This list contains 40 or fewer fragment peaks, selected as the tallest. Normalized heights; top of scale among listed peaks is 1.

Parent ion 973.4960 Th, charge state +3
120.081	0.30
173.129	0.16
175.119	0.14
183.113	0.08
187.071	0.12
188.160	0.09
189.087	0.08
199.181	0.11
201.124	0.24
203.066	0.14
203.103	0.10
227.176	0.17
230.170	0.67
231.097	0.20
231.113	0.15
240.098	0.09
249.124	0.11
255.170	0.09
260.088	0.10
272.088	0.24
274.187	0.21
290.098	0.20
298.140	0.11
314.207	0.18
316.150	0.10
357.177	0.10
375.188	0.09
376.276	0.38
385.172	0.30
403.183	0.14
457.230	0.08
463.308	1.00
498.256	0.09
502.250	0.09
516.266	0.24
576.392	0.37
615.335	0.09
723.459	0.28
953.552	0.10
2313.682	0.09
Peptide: VSDSLLISTVGESGDTEQFTEFISK(tmt)
Estimated confidence: 0.90
Elemental formula: C125[13C]4H205N28[15N]O47; Calculated monoisotopic mass: 2917.4647 Da; Precursor error: +0.5 ppm; Backbone bonds with an ion: 7 of 24; Taxon: Drosophila melanogaster; Residues whose order the peaks leave open: V1-L5, I7-F19, T20-E21
Annotated peaks: 463.308 is y2 | 230.170 is tag ion | 376.276 is y1 | 576.392 is y3 | 120.081 is imm(F) | 723.459 is y4 | 272.088 is SDS-H2O internal | 290.098 is SDS internal | 314.207 is SLL internal | 403.183 is SDSL internal | 298.140 is DSL-H2O internal | 316.150 is DSL internal | 260.088 is SGD internal | 953.552 is y6 | 615.335 is b6 | 502.250 is b5

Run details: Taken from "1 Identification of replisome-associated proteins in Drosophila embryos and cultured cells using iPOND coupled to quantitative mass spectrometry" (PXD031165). The material is from Drosophila melanogaster. Experimental condition: material: whole embryos; time: 3-5 h after egg laying (post-MZT); extract: iPOND streptavidin pull-down of EdU-labelled nascent chromatin; multiplexed conditions: EdU pulse and thymidine chase replicates. enzyme=trypsin. Ion dissociation was performed by HCD.